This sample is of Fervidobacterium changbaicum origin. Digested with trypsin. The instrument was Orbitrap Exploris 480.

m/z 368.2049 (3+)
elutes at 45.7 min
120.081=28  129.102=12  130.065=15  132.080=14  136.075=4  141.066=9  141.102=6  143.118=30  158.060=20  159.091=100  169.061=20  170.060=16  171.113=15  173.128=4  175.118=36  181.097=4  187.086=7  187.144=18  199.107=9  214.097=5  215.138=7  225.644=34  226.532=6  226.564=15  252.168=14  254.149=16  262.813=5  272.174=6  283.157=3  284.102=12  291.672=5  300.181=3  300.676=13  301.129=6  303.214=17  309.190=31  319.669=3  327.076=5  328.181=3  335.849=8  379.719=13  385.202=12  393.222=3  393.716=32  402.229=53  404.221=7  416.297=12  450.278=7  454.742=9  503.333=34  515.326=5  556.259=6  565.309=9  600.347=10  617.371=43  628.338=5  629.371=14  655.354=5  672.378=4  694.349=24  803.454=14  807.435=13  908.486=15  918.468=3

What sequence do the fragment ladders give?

The precursor's neutral mass is 1101.593 Da, given m/z 368.2049 and charge 3+.

The y-ion series, read from the C-terminus, with a start of 19.018 (water plus a proton):
y1 175.118: +156.100 = R
y2 303.214: +128.096 = K
y3 416.297: +113.083 = L/I
y4 503.333: +87.036 = S
y5 617.371: +114.038 = N
y6 803.454: +186.083 = W
From the last y ion to the whole peptide (MH+): 299.15 = a gap, perhaps L/I + W

Partial sequence: [gap 299.15]WNSLKR. Any L could be I.

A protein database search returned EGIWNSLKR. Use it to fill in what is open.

EGI accounts for the 299.15 gap (calc. 299.148).
Its calculated mass is 1101.593 Da, and the precursor gives 1101.593.

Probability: 0.99
Marked peaks: 143.12 [int GI-CO], 159.09 [immonium W], 169.06 [b2-H2O], 171.11 [int GI], 175.12 [y1], 252.17 [y4^2], 300.18 [y5-H2O^2], 300.68 [y5-NH3^2], 301.13 [int WN], 303.21 [y2], 309.19 [y5^2], 393.22 [y6-H2O^2], 393.72 [y6-NH3^2], 402.23 [y6^2], 416.30 [y3], 503.33 [y4], 600.35 [y5-NH3], 617.37 [y5], 803.45 [y6]